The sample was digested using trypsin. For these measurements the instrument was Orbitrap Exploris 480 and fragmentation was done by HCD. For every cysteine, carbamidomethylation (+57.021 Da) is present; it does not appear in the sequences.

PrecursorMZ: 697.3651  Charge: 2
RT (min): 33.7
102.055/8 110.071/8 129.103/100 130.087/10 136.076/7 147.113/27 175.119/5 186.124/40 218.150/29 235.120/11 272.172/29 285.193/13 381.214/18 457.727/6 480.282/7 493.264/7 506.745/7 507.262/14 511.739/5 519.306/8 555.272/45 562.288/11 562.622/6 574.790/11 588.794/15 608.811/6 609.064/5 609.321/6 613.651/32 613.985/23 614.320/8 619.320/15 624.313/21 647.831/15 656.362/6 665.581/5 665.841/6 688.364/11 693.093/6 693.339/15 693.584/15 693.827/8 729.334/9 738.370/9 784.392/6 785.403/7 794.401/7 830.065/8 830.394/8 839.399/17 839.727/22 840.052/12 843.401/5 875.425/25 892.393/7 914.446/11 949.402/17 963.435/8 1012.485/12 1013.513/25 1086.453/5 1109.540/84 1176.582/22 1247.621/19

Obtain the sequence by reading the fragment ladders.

The uncharged mass of the precursor at m/z 697.3651 (2+) is 1392.716 Da.

y series (read from the C-terminus; start 19.018, water plus a proton):
y1 147.113: +128.095 = K
y2 218.150: +71.037 = A
y3 381.214: +163.064 = Y
y4 480.282: +99.068 = V
y5 609.321: +129.039 = E
y6 738.370: +129.049 = E
y7 875.425: +137.055 = H
y8 1012.485: +137.060 = H
y9 1109.540: +97.055 = P
MH+ exceeds the last y ion by 284.18, corresponding to maybe K + R; order not shown

b series | from N-terminus | start H+ (1.007):
b(n) 285.193: +284.186 = maybe K + R; order not shown
b(n) 519.306: +234.113 = maybe A + Y, or F + S, or H + P; order not shown
b(n) 656.362: +137.056 = H
b(n) 785.403: +129.041 = E
b(n) 914.446: +129.043 = E
b(n) 1013.513: +99.067 = V
b(n) 1176.582: +163.069 = Y
b(n) 1247.621: +71.039 = A
Last b ion to whole peptide (MH+, less water): 128.09 = K

What the steps support is <gap 284.186>PHHEEVYAK; they leave the rest open.

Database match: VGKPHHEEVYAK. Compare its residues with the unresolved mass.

VGK weighs 284.185, for the gap of 284.186.
Whole peptide: calculated 1392.715 Da, measured 1392.716.

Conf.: 99%
Fragment annotation:
102.06: Imm-E
110.07: Imm-H
129.10: a2
130.09: y1-NH3
136.08: Imm-Y
147.11: y1
186.12: internal GK
218.15: y2
235.12: internal PH
285.19: b3
381.21: y3
457.73: b8^2
480.28: y4
506.75: y8^2
507.26: b9^2
519.31: b5
555.27: y9^2
588.79: b10^2
609.32: y5
619.32: y10^2
624.31: b11^2
647.83: y11^2
656.36: b6
688.36: prec-H2O^2
729.33: internal PHHEEV
738.37: y6
785.40: b7
875.43: y7
914.45: b8
1012.49: y8
1013.51: b9
1109.54: y9
1176.58: b10
1247.62: b11